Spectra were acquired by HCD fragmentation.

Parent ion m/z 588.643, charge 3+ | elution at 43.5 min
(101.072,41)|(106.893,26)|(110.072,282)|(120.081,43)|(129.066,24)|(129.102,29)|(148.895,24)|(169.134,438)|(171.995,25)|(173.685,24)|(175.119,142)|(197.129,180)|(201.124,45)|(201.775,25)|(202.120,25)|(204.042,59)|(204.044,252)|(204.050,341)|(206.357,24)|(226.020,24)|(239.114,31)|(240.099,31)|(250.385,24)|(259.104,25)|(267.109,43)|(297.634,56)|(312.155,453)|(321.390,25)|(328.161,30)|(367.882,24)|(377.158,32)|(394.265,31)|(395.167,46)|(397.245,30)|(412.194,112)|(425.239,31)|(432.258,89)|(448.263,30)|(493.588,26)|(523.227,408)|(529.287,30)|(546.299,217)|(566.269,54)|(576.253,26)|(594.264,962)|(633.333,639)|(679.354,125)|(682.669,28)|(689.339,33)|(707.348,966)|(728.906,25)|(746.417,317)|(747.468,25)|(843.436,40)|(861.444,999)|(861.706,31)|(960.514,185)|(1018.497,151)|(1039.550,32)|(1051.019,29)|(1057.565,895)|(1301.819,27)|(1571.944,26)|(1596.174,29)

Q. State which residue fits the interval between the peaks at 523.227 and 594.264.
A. The two peaks differ by 71.037; this matches alanine (A), residue mass 71.037.

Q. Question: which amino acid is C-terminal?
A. Arginine, symbol R.

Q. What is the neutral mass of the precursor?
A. 1762.907 Da, which is the difference m/z − 1.00728 multiplied by 3.

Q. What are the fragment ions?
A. 101.072 = imm(Q), 110.072 = imm(H), 169.134 = int. PV-CO, 175.119 = y1, 197.129 = int. PV, 201.124 = int. LS, 239.114 = a2, 259.104 = int. NSG, 267.109 = b2, 297.634 = b5^2, 312.155 = int. PVD, 328.161 = int. QQA, 377.158 = b3-H2O, 395.167 = b3, 425.239 = int. LPVD, 432.258 = y4, 523.227 = b4, 529.287 = y10^2, 546.299 = y5, 566.269 = a5, 576.253 = b5-H2O, 594.264 = b5, 633.333 = y6, 679.354 = a6, 689.339 = b6-H2O, 707.348 = b6, 746.417 = y7, 843.436 = y8-H2O, 861.444 = y8, 960.514 = y9, 1018.497 = b9, 1039.550 = y10-H2O, 1057.565 = y10

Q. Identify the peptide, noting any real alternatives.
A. {"HEQQALPVDLSNSGIR": 0.99}

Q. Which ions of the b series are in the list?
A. b2, b3, b4, b5, b6 and b9.

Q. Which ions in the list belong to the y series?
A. y1, y4, y5, y6, y7, y8, y9 and y10.

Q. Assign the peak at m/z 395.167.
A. Ion: b3. m/z: 395.167. Corresponds to the first 3 residues (HEQ), charge 1+.

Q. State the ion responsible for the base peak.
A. Peak m/z 861.444 -> y8: the last 8 residues (DLSNSGIR), charge 1+.